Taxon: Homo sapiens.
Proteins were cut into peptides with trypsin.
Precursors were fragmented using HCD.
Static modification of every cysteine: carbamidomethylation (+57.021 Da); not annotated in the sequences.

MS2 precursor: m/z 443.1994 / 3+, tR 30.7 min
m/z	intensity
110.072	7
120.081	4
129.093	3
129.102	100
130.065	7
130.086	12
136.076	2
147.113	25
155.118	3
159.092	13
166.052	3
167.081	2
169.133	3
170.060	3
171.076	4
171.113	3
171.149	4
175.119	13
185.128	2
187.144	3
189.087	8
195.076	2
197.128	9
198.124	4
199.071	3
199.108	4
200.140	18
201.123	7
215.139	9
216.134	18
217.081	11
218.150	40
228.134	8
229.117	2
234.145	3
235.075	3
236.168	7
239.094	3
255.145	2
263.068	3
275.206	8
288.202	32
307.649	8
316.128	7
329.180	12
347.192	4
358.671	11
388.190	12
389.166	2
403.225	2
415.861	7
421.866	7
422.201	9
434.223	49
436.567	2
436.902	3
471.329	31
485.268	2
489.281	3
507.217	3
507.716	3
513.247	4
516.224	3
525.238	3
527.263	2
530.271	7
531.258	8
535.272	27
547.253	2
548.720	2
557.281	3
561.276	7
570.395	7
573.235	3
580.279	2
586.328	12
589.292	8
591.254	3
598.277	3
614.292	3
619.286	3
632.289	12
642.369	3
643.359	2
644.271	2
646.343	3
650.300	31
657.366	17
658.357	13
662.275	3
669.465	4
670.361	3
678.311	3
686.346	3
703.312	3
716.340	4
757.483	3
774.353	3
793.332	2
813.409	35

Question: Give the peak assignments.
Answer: 129.10 (y(1)-H2O), 434.22 (y(4)), 218.15 (y(2)), 650.30 (y(6)), 535.27 (y(5)), 147.11 (y(1)), 216.13 (b(2)), 200.14 (y(2)-H2O), 159.09 (Imm-W), 130.09 (y(1)-NH3), 632.29 (y(6)-H2O), 329.18 (y(3)-H2O), 422.20 (precursor-CH4SO³⁺ M+1), 531.26 (b(4)), 201.12 (y(2)-NH3), 421.87 (precursor-CH4SO³⁺), 199.11 (b(2)-NH3), 347.19 (y(3)), 198.12 (b(2)-H2O), 513.25 (b(4)-H2O), 614.29 (b(5)-CH4SO), 389.17 (internal-TSEA)

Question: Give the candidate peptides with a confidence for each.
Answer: SKWEM(+15.99)DTSEAK
Estimated confidence: 99%

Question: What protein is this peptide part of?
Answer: YLP motif-containing protein 1 (YLPM1, P49750), residues 2043 to 2053.

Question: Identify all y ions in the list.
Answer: y1, y2, y3, y4, y5 and y6.